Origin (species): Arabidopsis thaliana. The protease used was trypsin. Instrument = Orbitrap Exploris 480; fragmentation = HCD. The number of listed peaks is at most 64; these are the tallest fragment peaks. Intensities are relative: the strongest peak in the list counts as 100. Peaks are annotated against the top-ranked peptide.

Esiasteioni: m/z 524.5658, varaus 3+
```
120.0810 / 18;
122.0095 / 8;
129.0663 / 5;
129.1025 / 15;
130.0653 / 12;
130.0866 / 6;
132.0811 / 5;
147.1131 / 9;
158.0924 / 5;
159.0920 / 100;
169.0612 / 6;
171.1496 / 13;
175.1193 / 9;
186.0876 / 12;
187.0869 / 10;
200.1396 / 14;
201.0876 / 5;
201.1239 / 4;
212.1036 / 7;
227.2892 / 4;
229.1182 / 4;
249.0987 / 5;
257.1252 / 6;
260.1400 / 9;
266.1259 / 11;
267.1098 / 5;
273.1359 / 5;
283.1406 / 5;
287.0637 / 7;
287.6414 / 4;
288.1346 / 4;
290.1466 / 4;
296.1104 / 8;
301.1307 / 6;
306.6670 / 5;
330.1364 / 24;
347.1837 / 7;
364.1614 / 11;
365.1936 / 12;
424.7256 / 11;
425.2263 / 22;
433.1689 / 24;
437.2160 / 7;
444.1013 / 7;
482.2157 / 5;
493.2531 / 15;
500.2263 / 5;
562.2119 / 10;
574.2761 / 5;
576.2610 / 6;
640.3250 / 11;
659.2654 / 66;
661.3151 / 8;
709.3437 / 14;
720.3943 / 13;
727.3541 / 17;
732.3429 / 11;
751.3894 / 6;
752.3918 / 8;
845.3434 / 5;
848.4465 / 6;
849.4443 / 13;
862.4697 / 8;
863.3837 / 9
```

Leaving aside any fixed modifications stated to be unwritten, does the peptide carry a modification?
Yes, the peptide has methylthio (MMTS) blocking on C11.

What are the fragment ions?
Imm-W (159.0920), y5 (659.2654), y3 (433.1689), y5^2+ (330.1364), Imm-F (120.0810), b6 (727.3541), y1-H2O (129.1025), b4 (493.2531), b6-H2O (709.3437), a2 (200.1396), b3 (365.1936), internal-PEH (364.1614), b5 (640.3250), internal-HQ (266.1259), y4 (562.2119), y1 (147.1131), y2 (296.1104), b3-H2O (347.1837), internal-HC[Methylthio] (287.0637), y1-NH3 (130.0866), y6 (845.3434), internal-EH (267.1098), internal-HQFS (500.2263), internal-EH-H2O (249.0987)

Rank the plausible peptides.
{"NIHQFSWPEHC[Methylthio]K": "very strong"}

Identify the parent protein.
Sucrose-phosphate synthase 1 (SPS1, Q94BT0), residues 648 to 659.

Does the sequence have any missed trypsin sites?
No.